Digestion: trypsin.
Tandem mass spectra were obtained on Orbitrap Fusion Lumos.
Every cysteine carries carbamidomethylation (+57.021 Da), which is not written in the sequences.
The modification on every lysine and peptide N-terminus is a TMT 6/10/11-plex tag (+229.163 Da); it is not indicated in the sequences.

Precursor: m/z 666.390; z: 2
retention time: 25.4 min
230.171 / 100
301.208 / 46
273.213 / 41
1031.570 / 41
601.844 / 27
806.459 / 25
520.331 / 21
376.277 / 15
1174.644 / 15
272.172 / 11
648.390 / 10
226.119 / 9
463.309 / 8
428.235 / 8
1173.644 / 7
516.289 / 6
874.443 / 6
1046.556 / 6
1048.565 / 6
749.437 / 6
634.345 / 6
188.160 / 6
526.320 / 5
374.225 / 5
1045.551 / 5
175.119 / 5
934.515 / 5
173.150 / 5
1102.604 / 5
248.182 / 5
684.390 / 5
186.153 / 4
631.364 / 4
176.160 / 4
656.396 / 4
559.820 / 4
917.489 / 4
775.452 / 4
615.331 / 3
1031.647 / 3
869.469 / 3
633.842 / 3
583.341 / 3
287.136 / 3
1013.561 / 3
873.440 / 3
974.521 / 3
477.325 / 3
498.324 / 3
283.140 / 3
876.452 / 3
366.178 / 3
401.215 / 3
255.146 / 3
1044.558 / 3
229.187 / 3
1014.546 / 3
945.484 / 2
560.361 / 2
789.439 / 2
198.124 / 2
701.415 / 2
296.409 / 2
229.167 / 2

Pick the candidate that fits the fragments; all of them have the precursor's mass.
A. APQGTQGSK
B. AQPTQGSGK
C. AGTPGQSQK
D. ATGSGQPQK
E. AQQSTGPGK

A, APQGTQGSK.

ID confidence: very strong
Ions assigned: 198.124 (int. PQ-CO); 226.119 (int. PQ); 230.171 (whole tag); 273.213 (a1); 283.140 (int. PQG); 287.136 (int. QGT); 301.208 (b1); 376.277 (y1); 463.309 (y2); 498.324 (a3); 516.289 (y8²⁺); 520.331 (y3); 526.320 (b3); 583.341 (b4); 631.364 (y4-NH3); 648.390 (y4); 656.396 (a5); 684.390 (b5); 749.437 (y5); 789.439 (y6-NH3); 806.459 (y6); 869.469 (b7); 917.489 (y7-NH3); 934.515 (y7); 1013.561 (y8-H2O); 1014.546 (y8-NH3); 1031.570 (y8)